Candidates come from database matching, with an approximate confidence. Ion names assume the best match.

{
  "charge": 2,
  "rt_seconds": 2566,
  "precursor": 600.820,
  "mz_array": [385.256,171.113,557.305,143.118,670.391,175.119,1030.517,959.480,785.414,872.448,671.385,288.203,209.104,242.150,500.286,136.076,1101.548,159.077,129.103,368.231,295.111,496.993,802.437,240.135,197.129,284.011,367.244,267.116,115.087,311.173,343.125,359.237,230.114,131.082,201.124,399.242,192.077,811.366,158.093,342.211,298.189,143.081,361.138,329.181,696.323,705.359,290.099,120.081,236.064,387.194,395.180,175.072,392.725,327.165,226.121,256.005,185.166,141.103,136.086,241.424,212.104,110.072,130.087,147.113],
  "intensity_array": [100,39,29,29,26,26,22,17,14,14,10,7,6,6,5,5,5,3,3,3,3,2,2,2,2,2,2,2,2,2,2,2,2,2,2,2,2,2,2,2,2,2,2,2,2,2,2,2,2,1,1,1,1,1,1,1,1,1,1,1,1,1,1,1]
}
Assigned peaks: y1 +R at 175.119, y2 +L at 288.203, y3 +P at 385.256, y4 +D at 500.286, y5 +G at 557.305, y6 +I at 670.391, y7 +D at 785.414, y8 +S at 872.448, y9 +S at 959.480, y10 +A at 1030.517, y11 +A at 1101.548, b2 +VA at 171.113, b3 +A at 242.150, b4 +S at 329.181, y1-NH3 at 158.093, y3-H2O at 367.244, y3-NH3 at 368.231, b4-H2O at 311.173, a2 at 143.118, internal AA-CO at 115.087, internal AS-CO at 131.082, internal AA at 143.081, internal AS at 159.077, internal SS at 175.072, internal AAS-H2O at 212.104, internal AAS at 230.114, internal SSD at 290.099, internal ASSD at 361.138
Possible sequences:
- VAASSDIGDPLR (0.90)
Mods: none; Formula: C50H85N15O19; Explained intensity: 83%; Backbone bonds with an ion: 11 of 11; Taxon: Homo sapiens; Measured neutral mass: 1199.625 Da

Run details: In terms of species, the sample is from Homo sapiens. Peptides were fragmented with HCD.